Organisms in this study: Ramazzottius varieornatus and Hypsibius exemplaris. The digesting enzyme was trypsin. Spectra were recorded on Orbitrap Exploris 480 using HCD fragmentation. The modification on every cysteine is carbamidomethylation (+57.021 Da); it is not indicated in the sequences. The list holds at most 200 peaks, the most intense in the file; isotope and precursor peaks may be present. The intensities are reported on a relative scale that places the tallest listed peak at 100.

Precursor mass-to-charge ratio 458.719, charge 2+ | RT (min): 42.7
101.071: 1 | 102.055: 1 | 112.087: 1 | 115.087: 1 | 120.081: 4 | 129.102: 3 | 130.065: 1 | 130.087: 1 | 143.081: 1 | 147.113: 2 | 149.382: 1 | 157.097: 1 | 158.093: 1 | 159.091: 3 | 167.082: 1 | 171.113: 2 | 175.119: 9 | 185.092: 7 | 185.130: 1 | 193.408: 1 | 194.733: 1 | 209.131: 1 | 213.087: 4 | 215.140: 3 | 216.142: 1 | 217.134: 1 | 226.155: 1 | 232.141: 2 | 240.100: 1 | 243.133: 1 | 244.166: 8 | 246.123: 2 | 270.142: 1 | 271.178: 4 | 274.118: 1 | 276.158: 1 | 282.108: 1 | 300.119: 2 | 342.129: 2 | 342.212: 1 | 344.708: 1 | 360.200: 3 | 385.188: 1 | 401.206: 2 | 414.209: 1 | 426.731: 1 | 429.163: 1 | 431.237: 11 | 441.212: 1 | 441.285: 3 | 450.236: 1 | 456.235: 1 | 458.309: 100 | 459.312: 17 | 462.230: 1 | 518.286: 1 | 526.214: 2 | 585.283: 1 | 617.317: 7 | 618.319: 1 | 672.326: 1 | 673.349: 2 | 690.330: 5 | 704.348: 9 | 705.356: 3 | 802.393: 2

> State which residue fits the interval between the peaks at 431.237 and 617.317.
Gap 186.080: tryptophan (W), residue mass 186.079.

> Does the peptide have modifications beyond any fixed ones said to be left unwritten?
None.

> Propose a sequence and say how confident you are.
DPSWAQGR, probability 0.99

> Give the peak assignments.
175.119: y1; 232.141: y2; 360.200: y3; 431.237: y4; 617.317: y5; 704.348: y6; 401.206: y7++; 213.087: b2; 300.119: b3; 158.093: y1-NH3; 414.209: y4-NH3; 282.108: b3-H2O; 185.092: a2; 246.123: SW-CO internal; 274.118: SW internal; 101.071: Imm-Q; 112.087: Imm-R-NH3; 159.091: Imm-W; 618.319: y5 iso1; 705.356: y6 iso1

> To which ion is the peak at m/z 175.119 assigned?
m/z 175.119 is y1: the last residue (R), charge 1+.

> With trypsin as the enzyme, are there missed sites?
The peptide contains none.

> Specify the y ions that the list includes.
y1, y2, y3, y4, y5, y6 and y7.

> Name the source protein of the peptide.
Uncharacterized protein (RvY_16217-1, A0A1D1VYM0, Ramazzottius varieornatus), residues 51 to 58; the same sequence is also encoded elsewhere (other genes: 2).